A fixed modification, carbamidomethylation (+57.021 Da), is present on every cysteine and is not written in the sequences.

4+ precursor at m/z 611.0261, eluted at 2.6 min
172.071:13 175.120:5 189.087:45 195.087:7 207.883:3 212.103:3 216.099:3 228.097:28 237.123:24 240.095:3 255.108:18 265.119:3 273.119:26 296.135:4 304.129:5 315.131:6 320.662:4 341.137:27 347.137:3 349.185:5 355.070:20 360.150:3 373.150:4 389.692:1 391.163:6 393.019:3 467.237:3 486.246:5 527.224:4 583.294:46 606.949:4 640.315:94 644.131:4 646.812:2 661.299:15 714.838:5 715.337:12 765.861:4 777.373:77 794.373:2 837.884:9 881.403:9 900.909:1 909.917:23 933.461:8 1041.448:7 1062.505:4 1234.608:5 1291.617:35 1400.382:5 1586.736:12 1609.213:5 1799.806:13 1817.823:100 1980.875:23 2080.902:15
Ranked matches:
1. STGNTYGSSGTHGTAEGVHGPHSSR, almost certain, 99%
Modifications: none; Molecular formula: C98H149N35O39; Calculated monoisotopic mass: 2440.0752 Da; Mass error: +0.0 ppm; Backbone bonds with an ion: 16 of 24; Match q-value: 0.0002; Protein: Uncharacterized protein (SMACR_08340, A0A8S8ZIX7); Protein positions: 95-119; Taxon: Sordaria macrospora; Residues whose order the peaks leave open: S1-T2, G3-N4, G7-S9, G10-T11, T14-A15, G17-V18
Peaks accounted for: 172.071 [int(GN)], 175.120 [y1], 189.087 [b2], 195.087 [int(HG)], 216.099 [int(NT)], 228.097 [b3-H2O], 237.123 [int(TY-CO)], 255.108 [int(TGN-H2O)], 265.119 [int(TY)], 273.119 [int(TGN)], 296.135 [int(GTH)], 320.662 [y6^2], 349.185 [y3], 360.150 [b4], 467.237 [y9^2], 486.246 [y4], 583.294 [y5], 640.315 [y6], 714.838 [y14^2], 777.373 [y7], 900.909 [y19-NH3^2], 933.461 [y9], 1062.505 [y10], 1234.608 [y12], 1291.617 [y13], 1586.736 [y16], 1799.806 [y19-H2O], 1817.823 [y19], 1980.875 [y20]

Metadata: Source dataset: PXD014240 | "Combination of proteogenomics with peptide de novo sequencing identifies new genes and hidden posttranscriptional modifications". The material is from Sordaria macrospora. Experimental condition: strain: R19027 (wild type); genotype: wild type; genome: PRJNA391581; material: mycelium; time: 7 days; medium: BMM liquid medium; method: trypsin digestion, pH 8. The protease used was trypsin.